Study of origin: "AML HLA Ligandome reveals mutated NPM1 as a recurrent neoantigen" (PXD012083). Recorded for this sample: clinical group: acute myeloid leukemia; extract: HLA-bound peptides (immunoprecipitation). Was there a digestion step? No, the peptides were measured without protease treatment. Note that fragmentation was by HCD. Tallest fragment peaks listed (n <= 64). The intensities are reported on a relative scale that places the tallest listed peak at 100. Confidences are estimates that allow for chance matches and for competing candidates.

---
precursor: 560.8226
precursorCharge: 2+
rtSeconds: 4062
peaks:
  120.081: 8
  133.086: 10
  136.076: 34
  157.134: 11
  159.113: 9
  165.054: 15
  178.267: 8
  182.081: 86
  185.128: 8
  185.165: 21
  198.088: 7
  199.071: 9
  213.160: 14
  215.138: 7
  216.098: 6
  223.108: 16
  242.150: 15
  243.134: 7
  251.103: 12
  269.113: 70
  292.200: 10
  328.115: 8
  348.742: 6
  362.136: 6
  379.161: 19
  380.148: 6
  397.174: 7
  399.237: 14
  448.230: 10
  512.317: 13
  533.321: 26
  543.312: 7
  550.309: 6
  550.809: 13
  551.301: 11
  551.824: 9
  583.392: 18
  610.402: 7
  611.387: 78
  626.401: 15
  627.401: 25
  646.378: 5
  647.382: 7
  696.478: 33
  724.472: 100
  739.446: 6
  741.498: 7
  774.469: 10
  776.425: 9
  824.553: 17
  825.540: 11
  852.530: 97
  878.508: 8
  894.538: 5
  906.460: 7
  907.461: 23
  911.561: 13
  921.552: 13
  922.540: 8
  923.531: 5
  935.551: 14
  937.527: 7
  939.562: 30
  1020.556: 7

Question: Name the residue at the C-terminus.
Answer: Tyrosine, Y.

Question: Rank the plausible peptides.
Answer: IERLVIQSY (confidence 99%)

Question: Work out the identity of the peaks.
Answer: [(182.081, "y1"), (269.113, "y2"), (397.174, "y3"), (878.508, "y7"), (243.134, "b2"), (399.237, "b3"), (512.317, "b4"), (611.387, "b5"), (724.472, "b6"), (852.530, "b7"), (939.562, "b8"), (251.103, "y2-H2O"), (379.161, "y3-H2O"), (380.148, "y3-NH3"), (921.552, "b8-H2O"), (922.540, "b8-NH3"), (215.138, "a2"), (583.392, "a5"), (696.478, "a6"), (911.561, "a8"), (185.165, "LV-CO internal"), (198.088, "QS-H2O internal"), (213.160, "LV internal"), (216.098, "QS internal"), (242.150, "IQ internal"), (136.076, "imm. Y")]